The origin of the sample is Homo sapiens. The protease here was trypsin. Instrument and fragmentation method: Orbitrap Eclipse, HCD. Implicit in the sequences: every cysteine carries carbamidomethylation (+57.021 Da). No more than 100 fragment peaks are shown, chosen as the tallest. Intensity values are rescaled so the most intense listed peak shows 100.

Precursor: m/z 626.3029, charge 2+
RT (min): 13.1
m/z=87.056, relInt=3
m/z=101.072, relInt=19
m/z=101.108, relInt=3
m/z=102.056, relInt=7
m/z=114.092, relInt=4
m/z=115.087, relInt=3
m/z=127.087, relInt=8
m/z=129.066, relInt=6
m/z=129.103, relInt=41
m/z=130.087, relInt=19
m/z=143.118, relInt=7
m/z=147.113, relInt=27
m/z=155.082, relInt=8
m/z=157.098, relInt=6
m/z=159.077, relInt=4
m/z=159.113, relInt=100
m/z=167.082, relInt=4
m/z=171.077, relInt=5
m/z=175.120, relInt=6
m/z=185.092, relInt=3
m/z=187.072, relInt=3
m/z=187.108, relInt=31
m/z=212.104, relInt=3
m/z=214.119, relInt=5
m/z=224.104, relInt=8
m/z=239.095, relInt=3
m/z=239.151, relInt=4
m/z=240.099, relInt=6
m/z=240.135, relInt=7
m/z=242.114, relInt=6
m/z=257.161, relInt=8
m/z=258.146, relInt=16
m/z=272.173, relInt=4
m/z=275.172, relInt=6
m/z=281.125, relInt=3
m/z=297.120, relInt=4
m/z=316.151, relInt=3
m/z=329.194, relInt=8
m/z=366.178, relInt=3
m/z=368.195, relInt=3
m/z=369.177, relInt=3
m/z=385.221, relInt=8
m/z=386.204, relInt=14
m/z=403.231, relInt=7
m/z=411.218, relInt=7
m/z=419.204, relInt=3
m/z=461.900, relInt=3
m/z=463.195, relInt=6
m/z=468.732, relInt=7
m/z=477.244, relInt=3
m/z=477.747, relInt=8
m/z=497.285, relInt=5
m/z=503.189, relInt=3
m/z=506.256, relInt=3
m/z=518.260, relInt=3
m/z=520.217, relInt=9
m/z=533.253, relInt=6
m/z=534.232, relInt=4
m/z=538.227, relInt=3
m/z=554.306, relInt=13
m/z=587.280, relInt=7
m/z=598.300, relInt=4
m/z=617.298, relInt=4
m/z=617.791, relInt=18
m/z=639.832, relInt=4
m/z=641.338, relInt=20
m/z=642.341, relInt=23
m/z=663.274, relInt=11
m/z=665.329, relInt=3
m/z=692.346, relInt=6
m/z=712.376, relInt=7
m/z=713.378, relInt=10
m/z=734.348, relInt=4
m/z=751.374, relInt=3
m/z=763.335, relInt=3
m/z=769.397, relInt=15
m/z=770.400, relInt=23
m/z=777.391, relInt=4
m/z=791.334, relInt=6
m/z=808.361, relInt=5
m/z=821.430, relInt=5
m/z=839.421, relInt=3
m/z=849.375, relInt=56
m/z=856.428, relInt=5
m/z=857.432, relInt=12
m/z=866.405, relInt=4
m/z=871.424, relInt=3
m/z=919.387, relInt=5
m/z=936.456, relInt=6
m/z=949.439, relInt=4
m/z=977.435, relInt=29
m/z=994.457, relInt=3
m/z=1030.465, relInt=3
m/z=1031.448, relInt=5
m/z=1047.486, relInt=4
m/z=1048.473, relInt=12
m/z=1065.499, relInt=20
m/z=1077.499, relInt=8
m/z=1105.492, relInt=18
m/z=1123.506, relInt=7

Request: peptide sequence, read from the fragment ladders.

The precursor at m/z 626.3029, charge 2+, has a neutral mass of 1250.591 Da.

The y series is read from the C-terminus and starts from water plus a proton (19.018):
y1 147.113: +128.095 = K
y2 275.172: +128.059 = Q
y3 403.231: +128.059 = Q
y4 518.260: +115.029 = D
y5 665.329: +147.069 = F
y6 821.430: +156.101 = R
y7 936.456: +115.026 = D
y8 1065.499: +129.043 = E
Between the last y ion and the whole peptide (MH+): 186.10 = a gap consistent with S + V

b ions, from the N-terminus, starting at a proton (1.007):
b2 187.108: +186.101 = a gap consistent with S + V
b3 316.151: +129.043 = E
b5 587.280: +271.129 = a gap consistent with D + R
b6 734.348: +147.068 = F
b7 849.375: +115.027 = D
b8 977.435: +128.060 = Q
b9 1105.492: +128.057 = Q
End of the b ladder to MH+ - H2O: 128.10 = K

Sequence with mass gaps: <186.101>EDRFDQQK.

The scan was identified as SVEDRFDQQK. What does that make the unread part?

186.101: SV, 186.100 by calculation
Whole peptide: calculated 1250.589 Da, measured 1250.591.

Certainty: 0.99
Fragment assignments: 101.072: imm. Q, 101.108: imm. K, 102.056: imm. E, 129.103: y1-H2O, 130.087: y1-NH3, 147.113: y1, 159.113: a2, 187.108: b2, 257.161: y2-H2O, 258.146: y2-NH3, 275.172: y2, 316.151: b3, 385.221: y3-H2O, 386.204: y3-NH3, 403.231: y3, 411.218: y6^2, 419.204: int. DRF, 468.732: y7^2, 518.260: y4, 533.253: y8^2, 534.232: int. DRFD, 587.280: b5, 617.298: parent-H2O^2, 617.791: parent-NH3^2, 665.329: y5, 734.348: b6, 821.430: y6, 849.375: b7, 936.456: y7, 949.439: a8, 977.435: b8, 1047.486: y8-H2O, 1048.473: y8-NH3, 1065.499: y8, 1077.499: a9, 1105.492: b9